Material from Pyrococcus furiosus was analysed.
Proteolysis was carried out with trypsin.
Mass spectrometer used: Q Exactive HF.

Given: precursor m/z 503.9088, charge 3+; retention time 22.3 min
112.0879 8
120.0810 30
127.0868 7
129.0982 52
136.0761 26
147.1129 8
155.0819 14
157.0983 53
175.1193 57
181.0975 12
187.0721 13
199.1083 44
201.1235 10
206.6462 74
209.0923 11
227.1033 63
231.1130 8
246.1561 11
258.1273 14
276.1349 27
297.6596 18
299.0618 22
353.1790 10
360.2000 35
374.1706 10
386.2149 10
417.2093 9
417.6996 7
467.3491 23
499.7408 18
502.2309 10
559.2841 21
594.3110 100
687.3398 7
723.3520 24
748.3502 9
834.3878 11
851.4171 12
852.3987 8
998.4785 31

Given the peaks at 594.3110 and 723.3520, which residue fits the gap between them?
That is a gap of 129.0410, so it matches glutamate (E) (residue mass 129.0426).

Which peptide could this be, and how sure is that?
VGEPEFQEPHGQR
P(correct): 0.99
Next best: n/a

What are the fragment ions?
175.1193 = y1; 360.2000 = y3; 594.3110 = y5; 297.6596 = y5++; 723.3520 = y6; 851.4171 = y7; 998.4785 = y8; 499.7408 = y8++; 157.0983 = b2; 353.1790 = y6-H2O++; 834.3878 = y7-NH3; 417.2093 = y7-H2O++; 417.6996 = y7-NH3++; 187.0721 = int GE; 199.1083 = int EP-CO; 209.0923 = int EP-H2O; 227.1033 = int EP; 276.1349 = int FQ; 374.1706 = int PEF; 502.2309 = int PEFQ; 112.0879 = imm. R-NH3; 120.0810 = imm. F

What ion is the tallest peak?
That peak, m/z 594.3110, is y5: the last 5 residues (PHGQR), charge 1+.

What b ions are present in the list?
b2.